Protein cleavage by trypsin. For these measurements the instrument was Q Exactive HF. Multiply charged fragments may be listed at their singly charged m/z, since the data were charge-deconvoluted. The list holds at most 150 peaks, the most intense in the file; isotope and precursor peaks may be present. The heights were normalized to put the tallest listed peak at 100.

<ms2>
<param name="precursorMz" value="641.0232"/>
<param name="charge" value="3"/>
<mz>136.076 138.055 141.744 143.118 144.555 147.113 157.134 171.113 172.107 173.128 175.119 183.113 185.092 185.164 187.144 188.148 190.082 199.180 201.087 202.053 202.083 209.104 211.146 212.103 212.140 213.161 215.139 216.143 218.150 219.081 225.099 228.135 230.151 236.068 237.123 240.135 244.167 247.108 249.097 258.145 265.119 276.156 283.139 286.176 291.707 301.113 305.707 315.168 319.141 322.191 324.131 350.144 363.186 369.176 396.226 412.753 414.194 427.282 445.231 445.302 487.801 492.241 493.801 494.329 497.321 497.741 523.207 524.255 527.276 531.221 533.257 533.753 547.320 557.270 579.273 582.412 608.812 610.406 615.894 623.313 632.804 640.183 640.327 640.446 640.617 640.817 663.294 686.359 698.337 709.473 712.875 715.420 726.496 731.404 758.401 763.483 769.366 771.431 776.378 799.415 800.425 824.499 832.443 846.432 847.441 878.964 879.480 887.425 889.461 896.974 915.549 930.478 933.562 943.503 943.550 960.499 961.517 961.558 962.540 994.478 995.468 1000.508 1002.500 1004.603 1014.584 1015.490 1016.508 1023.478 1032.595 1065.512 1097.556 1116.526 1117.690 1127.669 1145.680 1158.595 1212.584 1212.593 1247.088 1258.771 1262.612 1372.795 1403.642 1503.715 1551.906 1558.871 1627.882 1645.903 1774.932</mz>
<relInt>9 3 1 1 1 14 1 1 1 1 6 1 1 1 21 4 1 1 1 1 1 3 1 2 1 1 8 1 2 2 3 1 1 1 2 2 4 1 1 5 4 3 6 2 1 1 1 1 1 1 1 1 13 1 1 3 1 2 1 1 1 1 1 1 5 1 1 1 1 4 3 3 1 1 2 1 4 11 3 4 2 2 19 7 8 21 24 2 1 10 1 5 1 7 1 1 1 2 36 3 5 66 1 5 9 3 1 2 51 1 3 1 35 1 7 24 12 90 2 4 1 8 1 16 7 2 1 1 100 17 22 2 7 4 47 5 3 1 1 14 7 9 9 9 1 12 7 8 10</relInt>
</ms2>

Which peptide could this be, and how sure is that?
#1 LRQVIVDHALINGESEK (0.99)

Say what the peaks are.
  147.113 y1+ +K
  276.156 y2+ +E
  363.186 y3+ +S
  663.294 y6+ +NGE
  776.378 y7+ +I
  889.461 y8+ +L
  445.231 y8++
  960.499 y9+ +A
  1097.556 y10+ +H
  1212.584 y11+ +D
  712.875 y13++ +IV
  497.321 b4+
  610.406 b5+ +I
  305.707 b5++
  709.473 b6+ +V
  824.499 b7+ +D
  412.753 b7++
  961.558 b8+ +H
  1032.595 b9+ +A
  1145.680 b10+ +L
  1258.771 b11+ +I
  1372.795 b12+ +N
  715.420 b13++ +G
  1558.871 b14+ +E
  1645.903 b15+ +S
  1774.932 b16+ +E
  258.145 y2-H2O+
  943.550 b8-H2O+
  1014.584 b9-H2O+
  1127.669 b10-H2O+
  771.431 b14-NH3++
  1627.882 b15-H2O+
  878.964 b16-H2O++
  582.412 a5+
  933.562 a8+
  1004.603 a9+
  1117.690 a10+
  185.164 internal VI-CO
  209.104 internal HA
  213.161 internal VI
  228.135 internal QV
  301.113 internal NGE
  324.131 internal DHA

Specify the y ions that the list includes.
y1, y2, y3, y6, y7, y8, y9, y10, y11 and y13.

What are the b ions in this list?
b4, b5, b6, b7, b8, b9, b10, b11, b12, b13, b14, b15 and b16.

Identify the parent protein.
Phenylalanine ammonia-lyase 1 (PAL1, P35510), residues 602 to 618 (shared; other genes: 1).